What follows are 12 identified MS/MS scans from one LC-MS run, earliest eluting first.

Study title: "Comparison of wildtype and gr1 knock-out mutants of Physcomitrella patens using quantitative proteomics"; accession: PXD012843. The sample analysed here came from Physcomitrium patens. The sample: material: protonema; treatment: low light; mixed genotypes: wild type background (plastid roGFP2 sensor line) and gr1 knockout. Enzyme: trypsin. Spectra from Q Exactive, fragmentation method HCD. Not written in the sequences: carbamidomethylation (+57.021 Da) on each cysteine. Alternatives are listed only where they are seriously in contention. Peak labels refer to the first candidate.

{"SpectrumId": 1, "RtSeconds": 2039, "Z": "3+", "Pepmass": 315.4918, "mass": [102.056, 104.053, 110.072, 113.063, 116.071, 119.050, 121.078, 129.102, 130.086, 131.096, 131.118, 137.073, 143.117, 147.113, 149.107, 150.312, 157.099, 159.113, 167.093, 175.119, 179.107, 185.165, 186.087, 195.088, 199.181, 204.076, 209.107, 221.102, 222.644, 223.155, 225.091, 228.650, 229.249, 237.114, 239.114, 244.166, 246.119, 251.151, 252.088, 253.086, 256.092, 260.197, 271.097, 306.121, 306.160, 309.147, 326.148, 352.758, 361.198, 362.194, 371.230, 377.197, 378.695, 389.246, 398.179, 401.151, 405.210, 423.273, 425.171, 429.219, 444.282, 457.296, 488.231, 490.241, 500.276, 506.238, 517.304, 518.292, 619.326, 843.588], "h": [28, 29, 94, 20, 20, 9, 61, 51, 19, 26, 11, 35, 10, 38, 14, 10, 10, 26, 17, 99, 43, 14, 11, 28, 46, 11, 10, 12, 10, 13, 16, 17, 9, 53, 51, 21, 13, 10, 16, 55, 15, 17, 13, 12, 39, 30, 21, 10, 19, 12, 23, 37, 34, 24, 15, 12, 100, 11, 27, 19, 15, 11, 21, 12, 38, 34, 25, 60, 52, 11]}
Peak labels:
y1 +R 175.12
y2 +M 306.16
y3 +A 377.20
y4 +E 506.24
y5 +L 619.33
y6²⁺ +H 378.70
y7²⁺ +T 429.22
b3 +STH 326.15
y4-H2O 488.23
E immonium 102.06
M immonium 104.05
H immonium 110.07
Putative peptide: STHLEAMR, confident
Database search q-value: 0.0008

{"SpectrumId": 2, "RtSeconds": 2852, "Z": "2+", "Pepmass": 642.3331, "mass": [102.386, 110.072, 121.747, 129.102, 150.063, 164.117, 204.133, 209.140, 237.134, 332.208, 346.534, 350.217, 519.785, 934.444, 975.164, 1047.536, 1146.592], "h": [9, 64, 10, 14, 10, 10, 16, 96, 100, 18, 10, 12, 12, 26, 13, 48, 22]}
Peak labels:
y2 +GK 204.13
y9 934.44
y10 +I 1047.54
y11 +V 1146.59
b2 +HV 237.13
b3 +I 350.22
y1-H2O 129.10
b3-H2O 332.21
a2 209.14
H immonium 110.07
Putative peptide: HVIGESNETIGK, probable
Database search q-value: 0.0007 | Species: Physcomitrium patens

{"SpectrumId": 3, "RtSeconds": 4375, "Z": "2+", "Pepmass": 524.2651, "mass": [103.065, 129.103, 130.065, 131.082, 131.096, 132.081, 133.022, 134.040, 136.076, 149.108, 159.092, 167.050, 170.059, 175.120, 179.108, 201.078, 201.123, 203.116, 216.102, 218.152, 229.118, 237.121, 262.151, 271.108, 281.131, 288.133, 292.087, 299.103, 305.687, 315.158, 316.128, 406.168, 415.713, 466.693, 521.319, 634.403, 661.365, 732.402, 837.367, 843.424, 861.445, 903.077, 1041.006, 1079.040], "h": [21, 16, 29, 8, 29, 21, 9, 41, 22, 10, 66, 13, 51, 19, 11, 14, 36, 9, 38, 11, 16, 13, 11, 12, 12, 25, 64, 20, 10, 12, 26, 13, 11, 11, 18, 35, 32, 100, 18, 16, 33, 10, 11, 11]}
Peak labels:
y1 +R 175.12
y2 +S 262.15
y6 661.37
y7 +A 732.40
y8 +E 861.45
b2 +WE 316.13
a2 288.13
W immonium 159.09
Putative peptide: WEAGQTLSR, confident
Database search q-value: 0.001

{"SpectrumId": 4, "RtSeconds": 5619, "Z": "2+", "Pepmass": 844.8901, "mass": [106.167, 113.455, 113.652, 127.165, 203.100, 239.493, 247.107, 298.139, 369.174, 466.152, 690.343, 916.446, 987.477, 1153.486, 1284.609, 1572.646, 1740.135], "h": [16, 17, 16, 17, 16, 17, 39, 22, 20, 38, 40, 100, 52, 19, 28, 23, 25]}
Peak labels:
y6 690.34
y8 +PE 916.45
y9 +A 987.48
y12 +PEA 1284.61
b2 +TT 203.10
int. PEA 298.14
int. PEAA 369.17
Putative peptide: TTDSPEAAPEPDMTVK, probable
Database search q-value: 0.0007 | Species: Physcomitrium patens

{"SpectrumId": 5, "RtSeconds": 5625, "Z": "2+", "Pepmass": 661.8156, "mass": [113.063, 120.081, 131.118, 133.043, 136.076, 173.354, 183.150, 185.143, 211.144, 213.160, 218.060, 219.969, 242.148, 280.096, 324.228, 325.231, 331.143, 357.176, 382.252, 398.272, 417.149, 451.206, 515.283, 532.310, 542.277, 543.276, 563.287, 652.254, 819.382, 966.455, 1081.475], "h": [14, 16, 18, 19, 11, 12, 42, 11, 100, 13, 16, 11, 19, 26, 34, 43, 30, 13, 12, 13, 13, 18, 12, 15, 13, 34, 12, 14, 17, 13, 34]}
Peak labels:
y6 532.31
y9 +GDD 819.38
y10 +F 966.46
y11 +D 1081.48
b2 +IQ 242.15
b3 +D 357.18
y6-NH3 515.28
F immonium 120.08
Putative peptide: IQDFGDDGGSALK, probable
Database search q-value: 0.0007 | Species: Physcomitrium patens

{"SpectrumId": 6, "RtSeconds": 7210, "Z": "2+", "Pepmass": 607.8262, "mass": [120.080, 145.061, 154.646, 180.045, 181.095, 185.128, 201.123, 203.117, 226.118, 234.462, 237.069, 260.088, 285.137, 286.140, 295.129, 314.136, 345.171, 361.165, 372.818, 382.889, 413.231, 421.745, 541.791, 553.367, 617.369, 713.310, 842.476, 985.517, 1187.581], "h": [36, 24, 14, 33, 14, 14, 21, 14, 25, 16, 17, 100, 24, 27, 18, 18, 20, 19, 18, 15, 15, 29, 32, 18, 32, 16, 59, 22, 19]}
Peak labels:
y5 617.37
y7 +PQ 842.48
y7²⁺ 421.75
b2 +SG 145.06
b3 +D 260.09
y5-CH4SO 553.37
y7-NH3²⁺ 413.23
int. GDL 286.14
Putative peptide: SGDLPQPIM[Oxidation]LK, probable
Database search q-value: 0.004

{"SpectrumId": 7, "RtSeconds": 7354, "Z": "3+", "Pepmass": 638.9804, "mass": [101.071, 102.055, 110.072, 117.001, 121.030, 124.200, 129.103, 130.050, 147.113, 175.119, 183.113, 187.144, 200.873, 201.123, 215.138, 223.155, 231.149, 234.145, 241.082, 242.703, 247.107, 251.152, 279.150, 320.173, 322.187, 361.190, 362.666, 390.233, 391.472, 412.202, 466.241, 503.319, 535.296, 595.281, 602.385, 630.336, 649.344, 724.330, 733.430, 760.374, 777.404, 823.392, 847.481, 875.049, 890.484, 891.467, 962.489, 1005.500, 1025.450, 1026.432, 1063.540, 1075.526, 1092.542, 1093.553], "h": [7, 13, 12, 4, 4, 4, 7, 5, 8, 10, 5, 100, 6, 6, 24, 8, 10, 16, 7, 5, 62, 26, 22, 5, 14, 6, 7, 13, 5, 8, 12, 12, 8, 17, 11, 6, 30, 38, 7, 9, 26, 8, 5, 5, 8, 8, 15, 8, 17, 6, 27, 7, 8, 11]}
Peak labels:
y1 +R 175.12
y2 +F 322.19
y4 +NV 535.30
y5 +N 649.34
y6 +Q 777.40
y7 +L 890.48
y8 +D 1005.50
y9 +S 1092.54
b2 +HL 251.15
b4 +SQ 466.24
b5 +E 595.28
b6 +E 724.33
b6²⁺ 362.67
b7 +V 823.39
b7²⁺ 412.20
b9 +SD 1025.45
y6-NH3 760.37
y9-NH3 1075.53
b3-H2O 320.17
a2 223.16
Q immonium 101.07
E immonium 102.06
H immonium 110.07
y9 M+1 1093.55
Putative peptide: HLSQEEVSDLQNNVFR, confident
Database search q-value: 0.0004 | Species: Physcomitrium patens
Probably co-isolated: TLTDNMVIGVSK/2 at m/z 639.34, with y1 147.11, b2 215.14, y2 234.15, y4 390.23, y5 503.32, y6 602.39, y7 733.43, y10 1063.54

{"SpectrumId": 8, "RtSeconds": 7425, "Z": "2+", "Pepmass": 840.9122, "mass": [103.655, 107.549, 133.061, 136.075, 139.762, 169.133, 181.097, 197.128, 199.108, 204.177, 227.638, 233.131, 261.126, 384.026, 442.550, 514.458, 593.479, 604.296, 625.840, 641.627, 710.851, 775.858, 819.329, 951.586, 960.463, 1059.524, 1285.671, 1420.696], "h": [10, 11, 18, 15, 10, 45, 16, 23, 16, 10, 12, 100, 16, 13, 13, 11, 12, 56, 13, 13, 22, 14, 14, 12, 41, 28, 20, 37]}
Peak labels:
y6 604.30
y9 +ENL 960.46
y10 +V 1059.52
y13 +PTY 1420.70
y13²⁺ 710.85
b2 +M[Oxidation]L 261.13
b2-CH4SO 197.13
a2 233.13
int. PT-H2O 181.10
int. PT 199.11
Y immonium 136.08
Putative peptide: M[Oxidation]LPTYVENLPSGSEK, probable
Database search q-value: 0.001

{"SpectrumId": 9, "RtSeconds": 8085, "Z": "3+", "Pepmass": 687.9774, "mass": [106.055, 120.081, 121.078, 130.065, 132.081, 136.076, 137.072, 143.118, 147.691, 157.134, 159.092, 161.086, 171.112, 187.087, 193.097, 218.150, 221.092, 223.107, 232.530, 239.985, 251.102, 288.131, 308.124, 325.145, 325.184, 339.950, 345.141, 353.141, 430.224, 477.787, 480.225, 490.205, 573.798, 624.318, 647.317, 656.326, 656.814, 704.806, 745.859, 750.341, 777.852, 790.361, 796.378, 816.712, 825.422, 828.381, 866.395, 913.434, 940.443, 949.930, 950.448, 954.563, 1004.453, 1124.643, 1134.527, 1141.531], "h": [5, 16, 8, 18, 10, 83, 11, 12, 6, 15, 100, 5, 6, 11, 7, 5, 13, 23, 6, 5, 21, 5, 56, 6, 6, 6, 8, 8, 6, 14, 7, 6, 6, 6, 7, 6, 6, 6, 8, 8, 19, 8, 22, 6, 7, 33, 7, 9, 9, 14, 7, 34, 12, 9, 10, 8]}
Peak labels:
y4 480.23
y6 +YF 790.36
y8 +DV 1004.45
y9 +H 1141.53
y14²⁺ 777.85
y15²⁺ +T 828.38
y17²⁺ +GW 949.93
b2 +YG 221.09
y11-H2O²⁺ 647.32
y14-CH4SO²⁺ 745.86
y15-CH4SO²⁺ 796.38
b4-H2O 490.21
a2 193.10
int. IG-CO 143.12
int. IG 171.11
int. TGGE 345.14
F immonium 120.08
Y immonium 136.08
W immonium 159.09
Putative peptide: YGWTGGEIGHDVYFSM[Oxidation]AR, probable
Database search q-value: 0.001 | Species: Physcomitrium patens

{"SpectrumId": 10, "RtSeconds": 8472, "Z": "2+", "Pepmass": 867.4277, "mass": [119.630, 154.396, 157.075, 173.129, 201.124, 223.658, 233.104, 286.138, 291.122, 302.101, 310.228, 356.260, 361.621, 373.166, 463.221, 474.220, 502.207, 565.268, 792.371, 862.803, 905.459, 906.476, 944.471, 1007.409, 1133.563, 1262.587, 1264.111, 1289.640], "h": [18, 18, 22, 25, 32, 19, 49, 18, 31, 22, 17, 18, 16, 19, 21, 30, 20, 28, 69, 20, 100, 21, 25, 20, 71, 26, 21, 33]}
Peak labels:
y8 792.37
y9 +L 905.46
y11 +EV 1133.56
y13 +GV 1289.64
b2 +VT 201.12
b5 +DEG 502.21
a2 173.13
a5 474.22
int. EGV 286.14
Putative peptide: VTDEGVEVLASEVDGSK, probable
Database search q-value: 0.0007 | Species: Physcomitrium patens

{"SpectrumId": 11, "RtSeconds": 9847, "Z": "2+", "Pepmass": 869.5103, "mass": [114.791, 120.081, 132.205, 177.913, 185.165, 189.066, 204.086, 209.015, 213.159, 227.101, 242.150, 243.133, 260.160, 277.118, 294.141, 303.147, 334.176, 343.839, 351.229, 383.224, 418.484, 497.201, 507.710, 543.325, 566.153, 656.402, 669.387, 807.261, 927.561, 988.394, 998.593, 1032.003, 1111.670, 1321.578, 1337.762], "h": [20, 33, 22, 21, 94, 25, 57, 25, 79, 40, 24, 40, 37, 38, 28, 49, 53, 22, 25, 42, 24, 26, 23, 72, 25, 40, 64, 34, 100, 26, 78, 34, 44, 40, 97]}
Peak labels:
y5 543.33
y6 +L 656.40
y9 +GTI 927.56
y10 +A 998.59
y11 +L 1111.67
y13 +PE 1337.76
y13²⁺ 669.39
b2 +VI 213.16
b4-H2O 383.22
a2 185.17
int. PE 227.10
int. EL 243.13
Putative peptide: VISTPELAGTILPGITR, probable
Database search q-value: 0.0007

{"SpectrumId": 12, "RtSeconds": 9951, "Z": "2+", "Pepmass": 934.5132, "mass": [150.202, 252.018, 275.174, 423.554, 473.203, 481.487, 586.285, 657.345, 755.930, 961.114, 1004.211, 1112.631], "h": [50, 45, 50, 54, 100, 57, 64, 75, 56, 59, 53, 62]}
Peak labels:
y2 +QK 275.17
y9 1112.63
y13²⁺ 755.93
b4 473.20
b5 +L 586.29
Putative peptide: [Gln->pyro-Glu]-QVFDLAVEKPEQILQK, probable
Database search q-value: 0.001 | Species: Physcomitrium patens